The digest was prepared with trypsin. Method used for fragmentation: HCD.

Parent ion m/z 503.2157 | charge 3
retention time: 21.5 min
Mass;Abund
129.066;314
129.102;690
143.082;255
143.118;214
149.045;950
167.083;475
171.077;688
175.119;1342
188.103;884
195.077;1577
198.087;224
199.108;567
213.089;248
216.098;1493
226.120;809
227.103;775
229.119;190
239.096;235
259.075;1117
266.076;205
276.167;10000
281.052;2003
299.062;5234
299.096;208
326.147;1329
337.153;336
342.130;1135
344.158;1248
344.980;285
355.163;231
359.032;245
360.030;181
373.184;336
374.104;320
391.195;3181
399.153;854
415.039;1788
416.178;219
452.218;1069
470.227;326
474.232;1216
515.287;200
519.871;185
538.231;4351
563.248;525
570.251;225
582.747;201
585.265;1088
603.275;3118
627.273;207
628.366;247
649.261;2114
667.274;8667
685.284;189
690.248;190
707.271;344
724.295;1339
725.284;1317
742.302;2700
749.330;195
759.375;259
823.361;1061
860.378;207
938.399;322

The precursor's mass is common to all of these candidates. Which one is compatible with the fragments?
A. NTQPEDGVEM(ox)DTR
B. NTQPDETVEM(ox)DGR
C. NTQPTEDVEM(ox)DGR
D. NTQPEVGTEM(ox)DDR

Select A (NTQPEDGVEM(ox)DTR).

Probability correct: 0.99
Explained peaks: y1 175.119, a2 188.103, b2-H2O 198.087, int PE-CO 199.108, b2 216.098, int QP 226.120, int PE 227.103, int VE 229.119, y2 276.167, b3-H2O 326.147, int QPE-H2O 337.153, int PED 342.130, b3 344.158, int QPE 355.163, y3-H2O 373.184, y3 391.195, int PEDG 399.153, y4-CH4SO 474.232, y4 538.231, b5 570.251, y10++ 582.747, y5-CH4SO 603.275, y5-H2O 649.261, y5 667.274, b6 685.284, b7-H2O 724.295, b7 742.302, y7 823.361, y8 938.399